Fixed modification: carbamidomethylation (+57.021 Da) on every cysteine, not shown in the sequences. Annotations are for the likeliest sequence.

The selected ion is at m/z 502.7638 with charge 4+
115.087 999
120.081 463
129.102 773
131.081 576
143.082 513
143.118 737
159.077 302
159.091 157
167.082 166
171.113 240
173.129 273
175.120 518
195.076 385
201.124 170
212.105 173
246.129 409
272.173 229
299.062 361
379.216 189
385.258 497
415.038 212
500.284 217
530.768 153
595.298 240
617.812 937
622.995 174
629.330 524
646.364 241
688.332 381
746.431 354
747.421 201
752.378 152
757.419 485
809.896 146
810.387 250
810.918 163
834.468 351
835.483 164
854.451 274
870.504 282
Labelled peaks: {"y1 +R": 175.120, "y2 +P": 272.173, "y3 +L": 385.258, "y4 +D": 500.284, "y5 +E": 629.330, "y6 +K": 757.419, "y6^2": 379.216, "y7 +I": 870.504, "y15^2": 854.451, "b2 +AA": 143.082, "b3-H2O": 212.105, "a2": 115.087}
Ranked matches:
1) AASASESALQTVIKEDLPR and a sodium ion in place of a proton (+21.982 Da), position not fixed by the fragments	probable, 90%
From protein: Laminin subunit alpha-3 (LAMA3, Q16787); Species: Homo sapiens; Neutral mass: 2007.026 Da

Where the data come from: Sampled organism(s): Homo sapiens. Sample details: material: integrin adhesion complexes from keratinocytes; time: 72 h culture; extract: DTBP-crosslinked integrin adhesion complex isolation, in-gel trypsin digestion. Digestion of the proteins employed trypsin. Tandem mass spectra were obtained on Q Exactive HF.